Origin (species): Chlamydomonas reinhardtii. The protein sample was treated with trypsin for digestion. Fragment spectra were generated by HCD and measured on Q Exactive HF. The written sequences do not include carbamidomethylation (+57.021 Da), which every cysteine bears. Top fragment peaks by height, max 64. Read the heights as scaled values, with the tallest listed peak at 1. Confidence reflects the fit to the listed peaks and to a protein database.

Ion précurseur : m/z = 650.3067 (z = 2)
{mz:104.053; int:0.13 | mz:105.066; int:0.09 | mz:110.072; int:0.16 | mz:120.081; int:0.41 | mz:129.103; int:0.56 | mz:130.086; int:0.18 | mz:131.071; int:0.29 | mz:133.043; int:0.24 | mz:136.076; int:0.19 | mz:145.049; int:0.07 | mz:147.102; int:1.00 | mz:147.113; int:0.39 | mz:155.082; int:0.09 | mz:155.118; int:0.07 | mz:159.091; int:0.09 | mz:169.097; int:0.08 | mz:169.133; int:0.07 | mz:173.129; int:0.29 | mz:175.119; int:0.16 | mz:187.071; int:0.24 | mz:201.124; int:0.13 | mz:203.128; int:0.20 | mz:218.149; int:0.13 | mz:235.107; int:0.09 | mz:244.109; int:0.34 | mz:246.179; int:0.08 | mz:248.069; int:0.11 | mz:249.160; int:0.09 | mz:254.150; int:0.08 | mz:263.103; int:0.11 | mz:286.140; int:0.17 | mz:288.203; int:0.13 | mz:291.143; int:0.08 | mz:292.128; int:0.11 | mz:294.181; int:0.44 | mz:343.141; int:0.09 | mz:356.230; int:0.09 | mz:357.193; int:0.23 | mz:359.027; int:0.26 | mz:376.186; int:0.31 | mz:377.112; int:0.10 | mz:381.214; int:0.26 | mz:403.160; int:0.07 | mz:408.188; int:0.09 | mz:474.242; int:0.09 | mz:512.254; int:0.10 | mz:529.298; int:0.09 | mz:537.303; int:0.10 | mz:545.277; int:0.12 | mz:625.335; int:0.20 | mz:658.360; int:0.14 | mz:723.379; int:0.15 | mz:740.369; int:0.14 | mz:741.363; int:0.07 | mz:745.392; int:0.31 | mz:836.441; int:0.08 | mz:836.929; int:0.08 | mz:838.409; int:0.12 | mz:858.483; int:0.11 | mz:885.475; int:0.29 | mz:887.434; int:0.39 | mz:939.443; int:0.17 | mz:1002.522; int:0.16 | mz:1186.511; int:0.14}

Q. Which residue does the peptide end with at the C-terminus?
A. Lysine (K)

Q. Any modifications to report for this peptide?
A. None.

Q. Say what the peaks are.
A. 147.113 (y1 +K) | 246.179 (y2 +V) | 537.303 (y4 +YQ) | 723.379 (y5 +W) | 838.409 (y6 +D) | 939.443 (y7 +T) | 1186.511 (y9 +SC) | 201.124 (b2 +IS) | 129.103 (y1-H2O) | 130.086 (y1-NH3) | 356.230 (y3-H2O) | 343.141 (b3-H2O) | 173.129 (a2) | 133.043 (immonium C(cam)) | 136.076 (immonium Y) | 159.091 (immonium W)

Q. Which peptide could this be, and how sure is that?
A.
- ISCTDWYQVK, probability 0.99